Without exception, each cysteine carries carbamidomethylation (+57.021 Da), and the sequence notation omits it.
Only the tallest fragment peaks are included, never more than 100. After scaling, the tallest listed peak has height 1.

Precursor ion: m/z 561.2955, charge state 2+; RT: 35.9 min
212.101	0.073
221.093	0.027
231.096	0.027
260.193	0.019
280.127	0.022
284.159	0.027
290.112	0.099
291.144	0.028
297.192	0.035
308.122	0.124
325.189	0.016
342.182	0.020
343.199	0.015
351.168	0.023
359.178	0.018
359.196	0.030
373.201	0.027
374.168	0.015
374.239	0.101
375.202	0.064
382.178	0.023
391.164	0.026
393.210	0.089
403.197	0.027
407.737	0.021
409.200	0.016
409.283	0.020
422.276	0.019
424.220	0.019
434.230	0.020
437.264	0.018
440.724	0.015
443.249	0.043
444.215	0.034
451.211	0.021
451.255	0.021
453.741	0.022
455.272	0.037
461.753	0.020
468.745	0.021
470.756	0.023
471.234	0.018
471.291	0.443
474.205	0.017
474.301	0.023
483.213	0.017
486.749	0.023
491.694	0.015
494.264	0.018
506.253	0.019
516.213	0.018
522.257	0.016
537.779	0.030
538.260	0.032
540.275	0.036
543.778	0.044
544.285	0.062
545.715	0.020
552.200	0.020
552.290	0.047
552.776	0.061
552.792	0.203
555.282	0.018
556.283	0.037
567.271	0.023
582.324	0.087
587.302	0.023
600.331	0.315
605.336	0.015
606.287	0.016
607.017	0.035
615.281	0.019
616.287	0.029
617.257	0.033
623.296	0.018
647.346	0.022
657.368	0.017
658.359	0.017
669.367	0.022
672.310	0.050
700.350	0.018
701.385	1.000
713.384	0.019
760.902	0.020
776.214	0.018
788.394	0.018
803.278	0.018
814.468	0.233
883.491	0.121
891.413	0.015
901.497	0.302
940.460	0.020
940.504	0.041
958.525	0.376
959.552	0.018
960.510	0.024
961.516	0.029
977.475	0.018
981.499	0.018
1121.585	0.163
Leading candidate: YGSLTEPNIK [0.99]
Modifications: none
Elemental formula: C50H80N12O17
Calculated mass: 1120.5764 Da
Precursor error: +0.0 ppm
Matched intensity: 66%
Backbone bonds with an ion: 8 of 9
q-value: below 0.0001
Protein: TonB-dependent Receptor Plug Domain (SAMN05444388_10978, A0A1M5S0F2)
Taxon: Flavobacterium johnsoniae
Peak identities: 260.193 is y2 | 374.239 is y3 | 471.291 is y4 | 600.331 is y5 | 701.385 is y6 | 814.468 is y7 | 407.737 is y7 2+ | 901.497 is y8 | 451.255 is y8 2+ | 958.525 is y9 | 221.093 is b2 | 308.122 is b3 | 522.257 is b5 | 582.324 is y5-H2O | 883.491 is y8-H2O | 940.504 is y9-H2O | 470.756 is y9-H2O 2+ | 290.112 is b3-H2O | 403.197 is b4-H2O | 280.127 is a3 | 494.264 is a5 | 552.290 is precursor-H2O 2+ | 552.776 is precursor-NH3 2+ | 1121.585 is precursor | 212.101 is internal-PN | 231.096 is internal-TE | 325.189 is internal-PNI

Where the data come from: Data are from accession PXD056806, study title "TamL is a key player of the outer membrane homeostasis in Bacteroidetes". The sample was prepared from Flavobacterium johnsoniae. Conditions of this sample: medium: CYE medium. The peptides result from digestion with trypsin. The mass spectrometer was timsTOF Pro.